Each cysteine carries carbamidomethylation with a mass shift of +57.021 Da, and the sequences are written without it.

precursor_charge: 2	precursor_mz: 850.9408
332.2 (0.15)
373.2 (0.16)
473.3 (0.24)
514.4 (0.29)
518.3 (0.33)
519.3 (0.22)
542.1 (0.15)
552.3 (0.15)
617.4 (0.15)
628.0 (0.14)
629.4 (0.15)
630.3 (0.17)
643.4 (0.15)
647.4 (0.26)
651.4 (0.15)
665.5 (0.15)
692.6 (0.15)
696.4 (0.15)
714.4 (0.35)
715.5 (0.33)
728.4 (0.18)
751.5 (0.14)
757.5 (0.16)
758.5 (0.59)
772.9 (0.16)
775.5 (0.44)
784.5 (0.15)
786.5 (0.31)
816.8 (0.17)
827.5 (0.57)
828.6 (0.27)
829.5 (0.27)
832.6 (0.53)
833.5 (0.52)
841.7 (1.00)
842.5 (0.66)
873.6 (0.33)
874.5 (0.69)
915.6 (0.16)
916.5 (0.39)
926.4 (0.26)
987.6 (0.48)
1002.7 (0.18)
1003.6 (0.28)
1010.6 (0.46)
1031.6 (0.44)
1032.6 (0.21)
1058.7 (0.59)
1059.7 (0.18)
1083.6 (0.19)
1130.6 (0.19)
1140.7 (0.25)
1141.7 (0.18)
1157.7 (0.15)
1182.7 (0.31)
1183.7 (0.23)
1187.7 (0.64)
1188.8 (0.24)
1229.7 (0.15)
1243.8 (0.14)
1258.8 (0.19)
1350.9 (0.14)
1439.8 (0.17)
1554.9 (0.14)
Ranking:
1. VGDEIEALVQQKEDK (0.99)
Modifications: none
Chemical formula: C72H121N19O28
Calculated monoisotopic mass: 1699.8628 Da
Matched intensity: 50%
Cleavages seen: 10 of 14
Protein's organism: Cutibacterium granulosum
Neutral mass: 1699.867 Da
Stretches of unproven order: V1-G2, D3-I5, K12-E13
Fragment matches: 519.3: y4+ | 647.4: y5+ | 775.5: y6+ | 874.5: y7+ | 987.6: y8+ | 1058.7: y9+ | 1187.7: y10+ | 772.9: y13++ | 514.4: b5+ | 643.4: b6+ | 714.4: b7+ | 827.5: b8+ | 926.4: b9+ | 1182.7: b11+ | 1439.8: b13+ | 1554.9: b14+ | 629.4: y5-H2O+ | 630.3: y5-NH3+ | 757.5: y6-H2O+ | 758.5: y6-NH3+ | 696.4: b7-H2O+ | 373.2: a4+ or y3-H2O+ | 841.7: precursor-H2O++ | 828.6: b8+ 13C | 1059.7: y9+ 13C | 1183.7: b11+ 13C | 1188.8: y10+ 13C

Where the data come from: This sample is of Cutibacterium granulosum DSM 20700 origin. The sample was digested using trypsin. The mass spectrometer used was Orbitrap Fusion Lumos, with CID as the fragmentation method. The fragment scans are low resolution (about ±0.5 m/z).